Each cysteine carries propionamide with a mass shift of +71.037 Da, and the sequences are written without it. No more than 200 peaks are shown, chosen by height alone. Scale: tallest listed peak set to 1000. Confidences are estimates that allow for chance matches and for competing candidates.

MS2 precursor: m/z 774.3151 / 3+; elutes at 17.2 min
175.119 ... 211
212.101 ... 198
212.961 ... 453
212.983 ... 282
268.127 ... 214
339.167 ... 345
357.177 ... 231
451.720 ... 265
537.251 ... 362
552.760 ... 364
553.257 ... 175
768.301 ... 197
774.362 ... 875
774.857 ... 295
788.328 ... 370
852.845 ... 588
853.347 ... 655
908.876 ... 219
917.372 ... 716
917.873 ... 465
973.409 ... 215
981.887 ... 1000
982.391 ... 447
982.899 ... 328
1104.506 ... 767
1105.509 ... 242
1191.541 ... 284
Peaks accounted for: y1 = 175.119 | y7²⁺ = 451.720 | y9²⁺ = 537.251 | y13²⁺ = 788.328 | y14²⁺ = 852.845 | y15²⁺ = 917.372 | y16²⁺ = 981.887 | b3-H2O = 212.101 | precursor-H2O³⁺ = 768.301 | y14²⁺ isotope = 853.347 | y15²⁺ isotope = 917.873 | y16²⁺ isotope = 982.391 | y16²⁺ 2nd isotope = 982.899
Call: AGTEEEEEEEDGNRETPEDR, 0.90
Modified residues: none | Elemental formula: C89H137N27O46 | Precursor error: +1.0 ppm | Cleavages seen: 7 of 19 | Protein match: Proteasome assembly chaperone 1 (PSMG1, Q0P5F2) | Residues: 16-35 | Species: Bos taurus | Precursor neutral mass: 2319.923 Da | Order not shown by the fragments: A1-E4, E8-D11, G12-N13, R14-D19

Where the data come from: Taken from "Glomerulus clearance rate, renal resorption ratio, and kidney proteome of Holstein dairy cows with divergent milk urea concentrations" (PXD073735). Source organism: Bos taurus. The proteins had been digested by trypsin. Run on Q Exactive HF.